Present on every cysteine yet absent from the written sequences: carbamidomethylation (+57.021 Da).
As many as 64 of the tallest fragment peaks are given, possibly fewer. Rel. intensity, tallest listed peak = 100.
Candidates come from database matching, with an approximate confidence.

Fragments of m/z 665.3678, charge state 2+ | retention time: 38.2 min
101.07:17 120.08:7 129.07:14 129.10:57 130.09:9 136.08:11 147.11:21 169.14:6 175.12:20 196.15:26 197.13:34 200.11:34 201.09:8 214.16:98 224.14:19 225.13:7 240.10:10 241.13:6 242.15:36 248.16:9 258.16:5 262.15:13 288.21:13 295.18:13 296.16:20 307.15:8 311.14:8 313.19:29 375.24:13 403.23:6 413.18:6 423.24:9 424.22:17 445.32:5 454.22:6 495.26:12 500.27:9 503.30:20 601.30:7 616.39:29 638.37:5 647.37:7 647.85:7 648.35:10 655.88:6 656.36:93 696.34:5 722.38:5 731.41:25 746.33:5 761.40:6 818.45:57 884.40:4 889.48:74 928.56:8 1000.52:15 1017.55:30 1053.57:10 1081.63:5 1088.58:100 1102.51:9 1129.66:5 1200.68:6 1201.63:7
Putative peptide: QIAQASDIQLSR
Conf.: near certain
Other candidates: none in contention
Modified residues: none; Calculated mass: 1328.7048 Da; Mass error: +12.2 ppm; Intensity explained: 68%; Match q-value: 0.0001; Precursor neutral mass: 1328.721 Da; Order taken from the database: Q1-I2
Assignments:
175.12,y1+
262.15,y2+
375.24,y3+
503.30,y4+
616.39,y5+
731.41,y6+
818.45,y7+
889.48,y8+
1017.55,y9+
1088.58,y10+
242.15,b2+
313.19,b3+
1000.52,y9-NH3+
500.27,y9-H2O++
224.14,b2-H2O+
225.13,b2-NH3+
295.18,b3-H2O+
296.16,b3-NH3+
423.24,b4-H2O+
424.22,b4-NH3+
495.26,b5-NH3+
696.34,b7-H2O+
101.07,a1+
214.16,a2+
656.36,parent-H2O++
200.11,int. AQ

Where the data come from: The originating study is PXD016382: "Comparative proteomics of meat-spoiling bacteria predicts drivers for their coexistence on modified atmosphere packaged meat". Proteolysis was carried out with trypsin. The fragmentation method was HCD, and the measurements were made on Q Exactive HF-X.